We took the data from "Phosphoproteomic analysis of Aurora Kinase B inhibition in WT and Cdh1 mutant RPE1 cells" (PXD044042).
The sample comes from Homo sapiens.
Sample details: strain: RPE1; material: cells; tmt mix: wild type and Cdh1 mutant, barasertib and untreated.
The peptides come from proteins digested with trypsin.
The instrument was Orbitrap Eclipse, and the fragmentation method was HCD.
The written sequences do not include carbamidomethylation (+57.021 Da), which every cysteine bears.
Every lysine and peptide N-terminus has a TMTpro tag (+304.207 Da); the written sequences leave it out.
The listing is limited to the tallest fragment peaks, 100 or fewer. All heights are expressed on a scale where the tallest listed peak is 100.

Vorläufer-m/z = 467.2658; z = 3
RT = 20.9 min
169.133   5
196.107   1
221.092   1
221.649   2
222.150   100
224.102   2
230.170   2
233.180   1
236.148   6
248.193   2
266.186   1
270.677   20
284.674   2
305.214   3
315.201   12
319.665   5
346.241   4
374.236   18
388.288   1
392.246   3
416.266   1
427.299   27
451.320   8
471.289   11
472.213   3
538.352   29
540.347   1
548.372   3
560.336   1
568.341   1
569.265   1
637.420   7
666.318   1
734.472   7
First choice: S(ph)PPPVSK 99%
Modified residues: phosphorylation on S1; Chemical formula: C48[13C]14H105N10[15N]4O19P; Monoisotopic mass: 1398.7769 Da; Matched intensity: 25%; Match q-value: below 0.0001; Neutral mass: 1398.776 Da; Order not fixed by the main ion series: none
Annotation:
451.320 y1
538.352 y2
637.420 y3
734.472 y4
416.266 y5(2+)
472.213 b1
569.265 b2
666.318 b3
471.289 b2-H3PO4
568.341 b3-H3PO4
305.214 cleaved tag